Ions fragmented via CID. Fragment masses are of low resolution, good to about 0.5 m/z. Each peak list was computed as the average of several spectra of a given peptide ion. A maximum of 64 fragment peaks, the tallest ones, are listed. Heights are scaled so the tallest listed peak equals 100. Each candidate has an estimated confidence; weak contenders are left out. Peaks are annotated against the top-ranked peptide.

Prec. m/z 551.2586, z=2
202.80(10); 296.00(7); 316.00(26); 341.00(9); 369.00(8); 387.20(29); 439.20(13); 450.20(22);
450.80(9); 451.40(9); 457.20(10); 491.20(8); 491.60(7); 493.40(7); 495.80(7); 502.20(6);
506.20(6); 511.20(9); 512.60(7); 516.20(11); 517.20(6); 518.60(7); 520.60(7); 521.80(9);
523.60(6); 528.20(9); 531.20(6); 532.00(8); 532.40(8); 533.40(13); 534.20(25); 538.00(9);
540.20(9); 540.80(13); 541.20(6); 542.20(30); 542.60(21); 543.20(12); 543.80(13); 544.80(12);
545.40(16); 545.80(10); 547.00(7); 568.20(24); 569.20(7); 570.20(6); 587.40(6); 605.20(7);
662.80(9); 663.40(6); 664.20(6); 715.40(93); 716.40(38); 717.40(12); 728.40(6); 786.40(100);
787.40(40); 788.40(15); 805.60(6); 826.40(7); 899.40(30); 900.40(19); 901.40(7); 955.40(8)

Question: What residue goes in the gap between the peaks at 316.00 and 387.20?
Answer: The observed gap, 71.20, agrees with the residue mass of alanine (A), 71.04.

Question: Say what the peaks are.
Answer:
- y3, 439.20
- y4, 568.20
- y5, 715.40
- y6, 786.40
- y7, 899.40
- y7^2, 450.20
- b2, 202.80
- b3, 316.00
- b4, 387.20
- b5, 534.20
- b6, 663.40
- b7, 826.40
- b8, 955.40
- b4-H2O, 369.00
- b5-H2O, 516.20
- a5, 506.20
- parent-H2O^2, 542.20
- y4+i, 569.20
- y5+i, 716.40
- y6+i, 787.40
- y7+i, 900.40

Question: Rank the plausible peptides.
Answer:
  SDIAFEYEK 0.99

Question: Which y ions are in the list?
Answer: y3, y4, y5, y6 and y7.

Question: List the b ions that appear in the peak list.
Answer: b2, b3, b4, b5, b6, b7 and b8.